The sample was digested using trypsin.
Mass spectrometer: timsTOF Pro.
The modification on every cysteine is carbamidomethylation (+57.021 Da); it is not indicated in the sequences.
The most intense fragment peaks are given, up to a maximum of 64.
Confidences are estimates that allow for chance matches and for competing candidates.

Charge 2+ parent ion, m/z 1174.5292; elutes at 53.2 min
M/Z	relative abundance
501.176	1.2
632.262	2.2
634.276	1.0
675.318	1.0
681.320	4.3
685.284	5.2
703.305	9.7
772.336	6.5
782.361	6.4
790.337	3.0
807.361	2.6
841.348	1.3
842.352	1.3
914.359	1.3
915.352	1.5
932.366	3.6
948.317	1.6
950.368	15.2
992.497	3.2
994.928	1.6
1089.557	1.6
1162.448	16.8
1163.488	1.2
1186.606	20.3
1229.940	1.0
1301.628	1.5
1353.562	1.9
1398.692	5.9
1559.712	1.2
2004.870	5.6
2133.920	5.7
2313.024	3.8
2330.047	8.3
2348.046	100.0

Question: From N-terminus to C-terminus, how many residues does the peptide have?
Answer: The peptide is 21 residues long.

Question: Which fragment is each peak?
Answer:
- 681.320: y6
- 782.361: y7 +T
- 992.497: y9 +PI
- 1089.557: y10 +P
- 1186.606: y11 +P
- 1301.628: y12 +D
- 1398.692: y13 +P
- 2004.870: y18
- 2133.920: y19 +E
- 632.262: b5
- 703.305: b6 +A
- 790.337: b7 +S
- 950.368: b8 +C
- 1162.448: b10 +PD
- 685.284: b6-H2O
- 772.336: b7-H2O
- 932.366: b8-H2O
- 2348.046: p

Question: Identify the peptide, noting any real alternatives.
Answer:
1) TIECQASCPDPPPITNGDFTK [99%]

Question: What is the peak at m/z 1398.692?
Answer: At m/z 1398.692 the ion is y13, which denotes the last 13 residues (PDPPPITNGDFTK), charge 1+.

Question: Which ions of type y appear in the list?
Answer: y6, y7, y9, y10, y11, y12, y13, y18 and y19.